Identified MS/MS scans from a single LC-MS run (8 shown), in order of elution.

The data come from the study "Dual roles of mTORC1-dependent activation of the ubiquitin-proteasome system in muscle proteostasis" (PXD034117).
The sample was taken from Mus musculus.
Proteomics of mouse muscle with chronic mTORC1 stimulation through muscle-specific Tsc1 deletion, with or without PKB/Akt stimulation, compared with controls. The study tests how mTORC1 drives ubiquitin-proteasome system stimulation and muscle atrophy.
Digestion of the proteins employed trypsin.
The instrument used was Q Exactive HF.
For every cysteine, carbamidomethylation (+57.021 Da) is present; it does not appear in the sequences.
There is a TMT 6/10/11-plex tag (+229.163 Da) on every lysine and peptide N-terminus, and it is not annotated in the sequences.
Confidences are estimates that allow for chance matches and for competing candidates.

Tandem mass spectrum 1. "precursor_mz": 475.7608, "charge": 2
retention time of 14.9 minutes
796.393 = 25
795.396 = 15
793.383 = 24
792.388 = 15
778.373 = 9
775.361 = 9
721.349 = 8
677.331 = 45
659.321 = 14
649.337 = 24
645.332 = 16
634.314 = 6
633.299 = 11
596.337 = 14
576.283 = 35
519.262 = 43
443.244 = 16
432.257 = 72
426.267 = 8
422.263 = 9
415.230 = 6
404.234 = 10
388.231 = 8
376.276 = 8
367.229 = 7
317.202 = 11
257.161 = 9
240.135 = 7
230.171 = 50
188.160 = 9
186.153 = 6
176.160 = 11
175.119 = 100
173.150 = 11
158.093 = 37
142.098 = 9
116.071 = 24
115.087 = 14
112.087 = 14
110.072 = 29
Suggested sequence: SSDGTVR [99%]
Modified residues: only the fixed ones; Error: +4.1 ppm; Explained intensity: 60%; From protein: Magnesium-dependent phosphatase 1 (Mdp1, Q9D967); Measured neutral mass: 949.507 Da; Order taken from the database: none
Fragment assignments: immonium R-NH3 at 112.09, y1-NH3 at 158.09, y1 at 175.12, cleaved tag at 230.17, y2-NH3 at 257.16, b1 at 317.20, b2 at 404.23, y4-NH3 at 415.23, y4 at 432.26, b3 at 519.26, b4 at 576.28, y6 at 634.31, a5 at 649.34, b5-H2O at 659.32, b5 at 677.33

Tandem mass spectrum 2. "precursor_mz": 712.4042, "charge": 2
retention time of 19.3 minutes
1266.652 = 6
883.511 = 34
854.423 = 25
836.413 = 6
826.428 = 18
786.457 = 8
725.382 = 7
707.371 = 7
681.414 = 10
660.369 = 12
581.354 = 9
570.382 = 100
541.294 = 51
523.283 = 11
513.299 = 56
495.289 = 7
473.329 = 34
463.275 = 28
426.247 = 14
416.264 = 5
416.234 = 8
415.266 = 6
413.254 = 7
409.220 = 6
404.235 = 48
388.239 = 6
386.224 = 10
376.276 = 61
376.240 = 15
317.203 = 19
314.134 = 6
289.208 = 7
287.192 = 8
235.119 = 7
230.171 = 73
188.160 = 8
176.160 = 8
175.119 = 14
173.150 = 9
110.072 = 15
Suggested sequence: SSHPSEPPK [99%]
Modified residues: only the fixed ones; Error: +4.6 ppm; Explained intensity: 80%; From protein: Spartin (Spart, Q8R1X6); Measured neutral mass: 1422.794 Da; Order taken from the database: none
Fragment assignments: immonium H at 110.07, cleaved tag at 230.17, internal-HP at 235.12, a1 at 289.21, internal-PSE at 314.13, b1 at 317.20, a2 at 376.24, y1 at 376.28, b2-H2O at 386.22, b2 at 404.24, y2 at 473.33, a3 at 513.30, b3-H2O at 523.28, b3 at 541.29, y3 at 570.38, y4-H2O at 681.41, b5-H2O at 707.37, b5 at 725.38, y5 at 786.46, a6 at 826.43, b6-H2O at 836.41, b6 at 854.42, y6 at 883.51

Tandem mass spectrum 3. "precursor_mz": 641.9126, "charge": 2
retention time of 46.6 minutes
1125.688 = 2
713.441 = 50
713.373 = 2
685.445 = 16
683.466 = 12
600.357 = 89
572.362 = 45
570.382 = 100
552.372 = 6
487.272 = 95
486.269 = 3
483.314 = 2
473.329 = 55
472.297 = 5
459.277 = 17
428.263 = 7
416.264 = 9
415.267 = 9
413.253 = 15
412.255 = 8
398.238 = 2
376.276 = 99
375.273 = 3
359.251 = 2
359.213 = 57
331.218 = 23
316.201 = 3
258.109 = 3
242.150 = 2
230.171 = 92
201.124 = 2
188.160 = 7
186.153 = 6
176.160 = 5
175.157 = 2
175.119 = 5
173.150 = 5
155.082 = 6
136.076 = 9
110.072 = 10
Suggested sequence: EQLLPPK [99%]
Modified residues: only the fixed ones; Error: +3.4 ppm; Explained intensity: 86%; From protein: Titin (Ttn, A2ASS6); Measured neutral mass: 1281.811 Da; Order taken from the database: none
Fragment assignments: cleaved tag at 230.17, internal-QL at 242.15, a1 at 331.22, b1 at 359.21, y1-NH3 at 359.25, y1 at 376.28, a2 at 459.28, y2 at 473.33, b2 at 487.27, y3-H2O at 552.37, y3 at 570.38, a3 at 572.36, b3 at 600.36, y4 at 683.47, a4 at 685.45, b4 at 713.44

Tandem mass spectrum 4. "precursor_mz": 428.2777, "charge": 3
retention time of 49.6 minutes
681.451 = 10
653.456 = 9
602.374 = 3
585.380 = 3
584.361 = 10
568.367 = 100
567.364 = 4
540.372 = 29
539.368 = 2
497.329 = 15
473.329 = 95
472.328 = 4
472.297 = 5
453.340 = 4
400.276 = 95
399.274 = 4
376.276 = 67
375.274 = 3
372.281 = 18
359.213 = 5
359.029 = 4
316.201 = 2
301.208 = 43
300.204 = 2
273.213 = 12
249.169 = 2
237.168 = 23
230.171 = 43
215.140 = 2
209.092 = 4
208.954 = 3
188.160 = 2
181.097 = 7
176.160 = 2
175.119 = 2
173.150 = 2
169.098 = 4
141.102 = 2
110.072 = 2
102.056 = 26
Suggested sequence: AVPAIEPK [99%]
Modified residues: only the fixed ones; Error: +3.9 ppm; Explained intensity: 90%; From protein: Cardiomyopathy-associated protein 5 (Cmya5, Q70KF4); Measured neutral mass: 1281.811 Da; Order taken from the database: none
Fragment assignments: immonium E at 102.06, internal-PA-CO at 141.10, internal-PA at 169.10, cleaved tag at 230.17, y2²⁺ at 237.17, a1 at 273.21, b1 at 301.21, a2 at 372.28, y1 at 376.28, b2 at 400.28, y2 at 473.33, b3 at 497.33, a4 at 540.37, b4 at 568.37, y3-H2O at 584.36, y3 at 602.37, a5 at 653.46, b5 at 681.45

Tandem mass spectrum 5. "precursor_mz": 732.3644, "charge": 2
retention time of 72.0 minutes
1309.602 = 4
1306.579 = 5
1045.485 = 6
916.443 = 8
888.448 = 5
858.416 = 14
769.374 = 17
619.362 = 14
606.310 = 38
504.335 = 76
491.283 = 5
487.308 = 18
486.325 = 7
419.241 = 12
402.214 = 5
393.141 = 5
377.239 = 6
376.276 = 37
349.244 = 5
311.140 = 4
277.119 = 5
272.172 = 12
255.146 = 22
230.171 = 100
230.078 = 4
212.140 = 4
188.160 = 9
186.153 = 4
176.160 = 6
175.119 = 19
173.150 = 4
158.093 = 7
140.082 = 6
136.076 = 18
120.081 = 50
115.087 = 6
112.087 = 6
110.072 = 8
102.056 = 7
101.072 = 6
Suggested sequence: FNDYFEFPR [99%]
Modified residues: only the fixed ones; Error: +4.0 ppm; Explained intensity: 64%; Measured neutral mass: 1462.714 Da; Order taken from the database: none
Fragment assignments: immonium E at 102.06, immonium R-NH3 at 112.09, immonium F at 120.08, immonium Y at 136.08, y1-NH3 at 158.09, y1 at 175.12, internal-ND at 230.08, cleaved tag at 230.17, y2-NH3 at 255.15, y2 at 272.17, internal-FE at 277.12, internal-YF at 311.14, a1 at 349.24, b1 at 377.24, internal-NDY at 393.14, y3-NH3 at 402.21, y3 at 419.24, b2 at 491.28, b3 at 606.31, b4 at 769.37, y6 at 858.42, a5 at 888.45, b5 at 916.44, b6 at 1045.49

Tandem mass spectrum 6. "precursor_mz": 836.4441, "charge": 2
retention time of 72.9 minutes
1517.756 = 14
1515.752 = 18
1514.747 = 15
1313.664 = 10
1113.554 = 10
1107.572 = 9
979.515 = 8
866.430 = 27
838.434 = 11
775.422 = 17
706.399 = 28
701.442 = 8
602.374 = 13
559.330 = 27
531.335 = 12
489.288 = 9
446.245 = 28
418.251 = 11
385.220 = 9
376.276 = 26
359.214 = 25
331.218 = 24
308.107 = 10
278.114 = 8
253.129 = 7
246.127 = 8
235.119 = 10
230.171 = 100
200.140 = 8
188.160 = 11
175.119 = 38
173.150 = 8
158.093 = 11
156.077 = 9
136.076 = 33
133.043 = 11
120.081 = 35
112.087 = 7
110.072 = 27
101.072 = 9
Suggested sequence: ESIFCIQYNIR [99%]
Modified residues: only the fixed ones; Error: +5.0 ppm; Explained intensity: 71%; Measured neutral mass: 1670.874 Da; Order taken from the database: Y8-I10
Fragment assignments: immonium Q at 101.07, immonium R-NH3 at 112.09, immonium F at 120.08, immonium C(cam) at 133.04, immonium Y at 136.08, y1-NH3 at 158.09, y1 at 175.12, cleaved tag at 230.17, internal-YN at 278.11, internal-FC at 308.11, a1 at 331.22, b1 at 359.21, y3-NH3 at 385.22, a2 at 418.25, b2 at 446.25, a3 at 531.34, b3 at 559.33, b4 at 706.40, a5 at 838.43, b5 at 866.43, b6 at 979.52, b7 at 1107.57, y8 at 1113.55, y10 at 1313.66

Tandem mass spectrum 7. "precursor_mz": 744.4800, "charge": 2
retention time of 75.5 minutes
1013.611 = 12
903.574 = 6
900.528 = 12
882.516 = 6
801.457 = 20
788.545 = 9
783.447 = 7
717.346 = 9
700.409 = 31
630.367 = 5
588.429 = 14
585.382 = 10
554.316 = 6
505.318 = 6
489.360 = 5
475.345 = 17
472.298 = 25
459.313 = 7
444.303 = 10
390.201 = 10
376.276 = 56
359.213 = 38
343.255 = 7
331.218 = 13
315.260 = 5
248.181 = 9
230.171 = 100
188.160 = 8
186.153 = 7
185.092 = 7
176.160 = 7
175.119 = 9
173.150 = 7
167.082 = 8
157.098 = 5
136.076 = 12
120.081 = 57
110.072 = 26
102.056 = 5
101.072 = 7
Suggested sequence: ELIDTVLVK [99%]
Modified residues: only the fixed ones; Error: +5.3 ppm; Explained intensity: 63%; From protein: Baculoviral IAP repeat-containing protein 2 (Birc2, Q62210); Measured neutral mass: 1486.945 Da; Order taken from the database: none
Fragment assignments: immonium E at 102.06, cleaved tag at 230.17, a1 at 331.22, b1 at 359.21, y1 at 376.28, a2 at 444.30, b2 at 472.30, y2 at 475.35, b3 at 585.38, y3 at 588.43, b4 at 700.41, b5-H2O at 783.45, y5 at 788.55, b5 at 801.46, b6-H2O at 882.52, b6 at 900.53, y6 at 903.57, b7 at 1013.61

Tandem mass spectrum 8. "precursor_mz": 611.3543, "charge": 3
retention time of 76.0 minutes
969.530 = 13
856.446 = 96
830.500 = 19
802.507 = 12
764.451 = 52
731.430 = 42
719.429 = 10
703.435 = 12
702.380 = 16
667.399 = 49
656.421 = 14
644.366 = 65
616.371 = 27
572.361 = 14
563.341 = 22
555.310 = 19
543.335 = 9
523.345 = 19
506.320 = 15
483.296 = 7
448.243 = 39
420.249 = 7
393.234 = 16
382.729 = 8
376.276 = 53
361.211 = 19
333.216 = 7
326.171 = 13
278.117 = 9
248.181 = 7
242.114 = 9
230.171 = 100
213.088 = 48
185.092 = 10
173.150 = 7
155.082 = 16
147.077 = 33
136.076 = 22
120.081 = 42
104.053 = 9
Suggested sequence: MSPVPDLVPGSFK [99%]
Modified residues: only the fixed ones; Error: +5.0 ppm; Explained intensity: 71%; Measured neutral mass: 1831.041 Da; Order taken from the database: P3-V4, P5-D6, G10-S11
Fragment assignments: immonium M at 104.05, immonium F at 120.08, internal-PG at 155.08, internal-SP at 185.09, internal-PD at 213.09, cleaved tag at 230.17, internal-PGS at 242.11, internal-PDL at 326.17, a1 at 333.22, b1 at 361.21, y1 at 376.28, y5²⁺ at 382.73, a2 at 420.25, b2 at 448.24, y2-NH3 at 506.32, y2 at 523.35, a4 at 616.37, b4 at 644.37, y4 at 667.40, y5 at 764.45, b6 at 856.45, b7 at 969.53